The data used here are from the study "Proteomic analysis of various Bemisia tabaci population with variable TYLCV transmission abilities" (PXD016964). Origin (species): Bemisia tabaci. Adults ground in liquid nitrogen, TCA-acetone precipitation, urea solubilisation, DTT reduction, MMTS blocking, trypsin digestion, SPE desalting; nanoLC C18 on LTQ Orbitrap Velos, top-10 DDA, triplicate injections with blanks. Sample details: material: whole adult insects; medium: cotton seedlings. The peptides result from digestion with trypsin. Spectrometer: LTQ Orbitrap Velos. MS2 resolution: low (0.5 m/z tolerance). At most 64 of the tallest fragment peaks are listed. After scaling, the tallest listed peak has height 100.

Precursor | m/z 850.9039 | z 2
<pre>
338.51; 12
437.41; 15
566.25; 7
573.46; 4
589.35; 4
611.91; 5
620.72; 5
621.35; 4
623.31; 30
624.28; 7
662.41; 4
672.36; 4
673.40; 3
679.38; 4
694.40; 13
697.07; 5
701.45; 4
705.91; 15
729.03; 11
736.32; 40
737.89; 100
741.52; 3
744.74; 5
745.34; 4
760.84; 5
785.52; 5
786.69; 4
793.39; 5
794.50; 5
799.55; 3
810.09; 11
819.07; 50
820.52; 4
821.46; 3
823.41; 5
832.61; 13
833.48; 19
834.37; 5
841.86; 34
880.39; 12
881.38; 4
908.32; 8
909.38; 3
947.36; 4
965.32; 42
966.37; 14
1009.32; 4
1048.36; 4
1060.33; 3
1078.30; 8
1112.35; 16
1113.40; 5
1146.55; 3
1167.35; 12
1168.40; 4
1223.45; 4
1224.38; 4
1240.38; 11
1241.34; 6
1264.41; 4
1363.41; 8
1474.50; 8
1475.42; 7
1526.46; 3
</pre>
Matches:
- LISM[Oxidation]QM[Oxidation]GGDLGEVYR [very high]
Modifications: oxidation on M4 and oxidation on M6 | Precursor mass error: +1.4 ppm | Bond coverage: 12 of 14 | Measured neutral mass: 1699.793 Da
Annotation: 437.41 (y3), 566.25 (y4), 589.35 (b5), 620.72 (y11^2+), 623.31 (y5), 624.28 (y5 M+1), 694.40 (y12^2+), 729.03 (y13-18^2+), 736.32 (y6 or b6), 737.89 (y13^2+), 793.39 (b7), 794.50 (y14^2+), 833.48 (y7-18 or b8-17), 841.86 (p-18^2+), 908.32 (y8), 909.38 (y8 M+1), 965.32 (y9), 966.37 (y9 M+1), 1060.33 (b10-18), 1078.30 (b10), 1112.35 (y10), 1113.40 (y10 M+1), 1223.45 (y11-17), 1224.38 (y11-17 M+1), 1240.38 (y11), 1241.34 (y11 M+1), 1264.41 (b12), 1363.41 (b13), 1474.50 (y13), 1475.42 (y13 M+1), 1526.46 (b14)